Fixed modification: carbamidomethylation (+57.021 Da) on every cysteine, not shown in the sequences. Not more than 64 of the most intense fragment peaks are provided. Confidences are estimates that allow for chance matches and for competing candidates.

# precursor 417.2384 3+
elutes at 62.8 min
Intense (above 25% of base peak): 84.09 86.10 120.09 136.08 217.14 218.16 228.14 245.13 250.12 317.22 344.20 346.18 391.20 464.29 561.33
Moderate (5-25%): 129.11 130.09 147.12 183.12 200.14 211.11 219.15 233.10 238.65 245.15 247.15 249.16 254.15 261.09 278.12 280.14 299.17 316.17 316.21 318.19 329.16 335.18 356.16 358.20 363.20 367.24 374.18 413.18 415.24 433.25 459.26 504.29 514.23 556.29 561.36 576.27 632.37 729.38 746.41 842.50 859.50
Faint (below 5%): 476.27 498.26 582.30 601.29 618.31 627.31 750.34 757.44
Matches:
#1 INYINAPFVAK | 99%
PTMs: none
Elemental formula: C60H92N14O15
Mass error: +5.4 ppm
Matched intensity: 42%
Bonds covered: 9 of 10
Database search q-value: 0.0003
Residues the ladder does not order: I1-N2
Interpreted peaks: 147.12 [y1], 200.14 [a2], 211.11 [b2-NH3], 218.16 [y2], 228.14 [b2], 299.17 [int INA], 316.17 [int APF], 317.22 [y3], 318.19 [int FVA], 344.20 [int PFV], 363.20 [a3], 374.18 [b3-NH3], 391.20 [b3], 415.24 [int APFV], 464.29 [y4], 504.29 [b4], 561.33 [y5], 601.29 [b5-NH3], 618.31 [b5], 632.37 [y6], 729.38 [y7-NH3], 746.41 [y7], 842.50 [y8-NH3], 859.50 [y8]

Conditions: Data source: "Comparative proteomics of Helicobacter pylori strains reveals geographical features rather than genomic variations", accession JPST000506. Sample details: organism: Helicobacter pylori. Protein digestion was performed with trypsin.